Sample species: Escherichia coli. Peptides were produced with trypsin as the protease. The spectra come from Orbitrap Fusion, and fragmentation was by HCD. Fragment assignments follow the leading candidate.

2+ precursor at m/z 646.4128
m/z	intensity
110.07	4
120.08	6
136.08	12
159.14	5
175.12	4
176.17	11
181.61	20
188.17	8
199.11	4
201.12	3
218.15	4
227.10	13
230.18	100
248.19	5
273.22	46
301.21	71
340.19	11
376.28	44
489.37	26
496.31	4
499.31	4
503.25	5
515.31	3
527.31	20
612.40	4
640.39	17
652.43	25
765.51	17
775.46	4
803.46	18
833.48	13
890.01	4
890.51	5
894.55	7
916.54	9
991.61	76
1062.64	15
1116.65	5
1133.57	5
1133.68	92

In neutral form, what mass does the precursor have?
1290.811 Da, i.e. (m/z − 1.00728) × 2.

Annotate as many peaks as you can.
136.08 [imm(Y)], 199.11 [PE-CO internal], 227.10 [PE internal], 273.22 [a1], 301.21 [b1], 376.28 [y1], 489.37 [y2], 496.31 [y6^2+], 499.31 [a3], 527.31 [b3], 612.40 [a4], 640.39 [b4], 652.43 [y3], 765.51 [y4], 775.46 [a5], 803.46 [b5], 894.55 [y5], 916.54 [b6], 991.61 [y6]

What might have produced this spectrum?
(tmt)-APELYLK(tmt)
Match confidence: 0.99

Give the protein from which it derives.
Lysine--tRNA ligase (lysS, Q8XD57), residues 239 to 245 (shared; other genes: 1).

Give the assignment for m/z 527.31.
The ion b3 gives the peak at m/z 527.31; it corresponds to the first 3 residues (APE), charge 1+.

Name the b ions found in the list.
b1, b3, b4, b5 and b6.